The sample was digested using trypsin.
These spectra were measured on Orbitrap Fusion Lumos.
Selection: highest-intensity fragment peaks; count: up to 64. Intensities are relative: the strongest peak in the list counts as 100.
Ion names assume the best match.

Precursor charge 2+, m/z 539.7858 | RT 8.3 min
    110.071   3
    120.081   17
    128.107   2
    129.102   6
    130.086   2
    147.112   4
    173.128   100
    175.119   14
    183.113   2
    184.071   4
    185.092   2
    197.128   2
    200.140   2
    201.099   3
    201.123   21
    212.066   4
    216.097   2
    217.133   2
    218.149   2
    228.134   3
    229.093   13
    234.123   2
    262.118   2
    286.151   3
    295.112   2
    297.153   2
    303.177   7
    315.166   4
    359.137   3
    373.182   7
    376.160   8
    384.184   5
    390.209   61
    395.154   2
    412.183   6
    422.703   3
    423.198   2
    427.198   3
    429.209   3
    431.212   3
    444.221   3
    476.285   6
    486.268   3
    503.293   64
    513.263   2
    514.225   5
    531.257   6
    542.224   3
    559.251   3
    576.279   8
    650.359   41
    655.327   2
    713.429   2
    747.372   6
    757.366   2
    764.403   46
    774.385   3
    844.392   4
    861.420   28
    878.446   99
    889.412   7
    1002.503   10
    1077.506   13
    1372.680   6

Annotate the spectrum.
ion	m/z
y_1	175.119
y_2	303.177
y_3	390.209
y_4	503.293
y_5	650.359
y_6	764.403
y_7	878.446
b_2	201.123
b_3	315.166
b_4	429.209
b_5	576.279
y_2-NH3	286.151
y_3-NH3	373.182
y_4-NH3	486.268
y_6-NH3	747.372
y_7-NH3	861.420
y_7-NH3++	431.212
b_2-H2O	183.113
b_3-H2O	297.153
b_4-NH3	412.183
b_5-NH3	559.251
a_2	173.128
int LN-CO	200.140
int NN-CO	201.099
int SQ	216.097
int LN	228.134
int NN	229.093
int NF-CO	234.123
int NF	262.118
int NNF	376.160
immonium F	120.081

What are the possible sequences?
SLNNFISQR [firm]

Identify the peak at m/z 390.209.
Peak at m/z 390.209, assigned y_3: the last 3 residues (SQR), charge 1+.

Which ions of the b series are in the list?
b2, b3, b4 and b5.

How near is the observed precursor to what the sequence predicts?
The mass error is +0.3 ppm, as the calculated m/z is 539.7856.